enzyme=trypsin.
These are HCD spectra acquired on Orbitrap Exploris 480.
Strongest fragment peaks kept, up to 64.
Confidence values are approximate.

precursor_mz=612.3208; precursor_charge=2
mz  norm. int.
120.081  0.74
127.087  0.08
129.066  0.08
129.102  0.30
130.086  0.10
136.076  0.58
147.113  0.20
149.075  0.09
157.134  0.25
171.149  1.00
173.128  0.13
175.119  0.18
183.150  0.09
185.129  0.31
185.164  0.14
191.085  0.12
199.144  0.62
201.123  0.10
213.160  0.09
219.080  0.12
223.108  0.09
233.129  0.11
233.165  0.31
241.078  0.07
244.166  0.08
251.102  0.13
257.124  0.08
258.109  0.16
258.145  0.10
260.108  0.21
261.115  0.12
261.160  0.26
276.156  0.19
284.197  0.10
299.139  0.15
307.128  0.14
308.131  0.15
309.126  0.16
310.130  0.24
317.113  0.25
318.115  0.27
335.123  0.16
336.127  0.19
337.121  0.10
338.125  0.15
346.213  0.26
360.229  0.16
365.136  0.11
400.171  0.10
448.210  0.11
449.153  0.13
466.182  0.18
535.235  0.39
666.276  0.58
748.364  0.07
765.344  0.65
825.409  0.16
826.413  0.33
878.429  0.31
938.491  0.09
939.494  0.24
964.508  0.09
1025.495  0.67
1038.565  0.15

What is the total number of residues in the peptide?
11 residues.

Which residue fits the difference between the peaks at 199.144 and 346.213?
The spacing comes out at 147.069. That corresponds to phenylalanine (F), residue mass 147.068.

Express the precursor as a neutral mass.
1222.627 Da, found by subtracting 1.00728 from the m/z and multiplying the difference by 2.

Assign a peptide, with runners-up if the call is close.
VVFLVMSGDEK
Confidence: firm, 99%
Competing matches: nothing close

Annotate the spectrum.
147.113 -> y1+ +K, 276.156 -> y2+ +E, 535.235 -> y5+ +SGD, 666.276 -> y6+ +M, 765.344 -> y7+ +V, 878.429 -> y8+ +L, 1025.495 -> y9+ +F, 199.144 -> b2+ +VV, 346.213 -> b3+ +F, 129.102 -> y1-H2O+, 130.086 -> y1-NH3+, 258.145 -> y2-H2O+, 171.149 -> a2+, 185.164 -> LV-CO internal, 191.085 -> MS-CO internal, 213.160 -> LV internal, 219.080 -> MS internal, 233.165 -> FL-CO internal, 261.160 -> FL internal, 360.229 -> VFL internal, 120.081 -> Imm-F

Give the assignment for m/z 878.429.
mz=878.429; ion=y8+; description=the last 8 residues (LVMSGDEK), charge 1+

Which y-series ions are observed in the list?
y1, y2, y5, y6, y7, y8 and y9.